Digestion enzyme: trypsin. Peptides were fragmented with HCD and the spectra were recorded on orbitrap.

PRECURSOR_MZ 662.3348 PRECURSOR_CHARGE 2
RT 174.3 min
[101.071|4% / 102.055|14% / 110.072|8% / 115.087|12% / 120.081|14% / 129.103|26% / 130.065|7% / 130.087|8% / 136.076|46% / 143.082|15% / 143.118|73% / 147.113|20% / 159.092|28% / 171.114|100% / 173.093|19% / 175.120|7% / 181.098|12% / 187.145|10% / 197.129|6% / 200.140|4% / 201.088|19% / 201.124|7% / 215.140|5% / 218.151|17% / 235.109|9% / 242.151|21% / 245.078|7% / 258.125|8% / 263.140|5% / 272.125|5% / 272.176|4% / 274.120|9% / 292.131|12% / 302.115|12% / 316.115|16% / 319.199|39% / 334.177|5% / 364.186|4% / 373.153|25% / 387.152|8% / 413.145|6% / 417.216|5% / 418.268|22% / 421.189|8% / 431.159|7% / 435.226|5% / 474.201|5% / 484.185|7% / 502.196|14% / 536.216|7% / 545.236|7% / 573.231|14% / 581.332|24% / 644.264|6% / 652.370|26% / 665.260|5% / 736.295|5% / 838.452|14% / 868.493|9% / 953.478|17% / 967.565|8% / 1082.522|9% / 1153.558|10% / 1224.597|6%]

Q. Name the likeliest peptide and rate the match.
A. VAAEDWAYVTAK (confidence 99%)

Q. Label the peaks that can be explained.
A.
102.055 Imm-E
115.087 int AA-CO
129.103 y(1)-H2O
130.087 y(1)-NH3
136.076 Imm-Y
143.082 int AA
143.118 a(2)
147.113 y(1)
159.092 Imm-W
171.114 b(2)
173.093 int TA
200.140 y(2)-H2O
201.088 int AE
201.124 y(2)-NH3
218.151 y(2)
235.109 int AY
242.151 b(3)
245.078 int ED
258.125 int WA
263.140 int YV
272.125 int AAE
274.120 int DW-CO
302.115 int DW
316.115 int AED
319.199 y(3)
334.177 int AYV
364.186 int YVT
373.153 int DWA
387.152 int AAED
413.145 int EDW-H2O
418.268 y(4)
421.189 int WAY
431.159 int EDW
435.226 int AYVT
502.196 int AEDW
536.216 int DWAY
581.332 y(5)
652.370 y(6)
838.452 y(7)
953.478 y(8)
1082.522 y(9)
1153.558 y(10)
1224.597 y(11)

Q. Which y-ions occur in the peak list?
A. y1, y2, y3, y4, y5, y6, y7, y8, y9, y10 and y11.

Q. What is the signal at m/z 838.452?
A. m/z 838.452 is due to y(7), that is, the last 7 residues (WAYVTAK), charge 1+.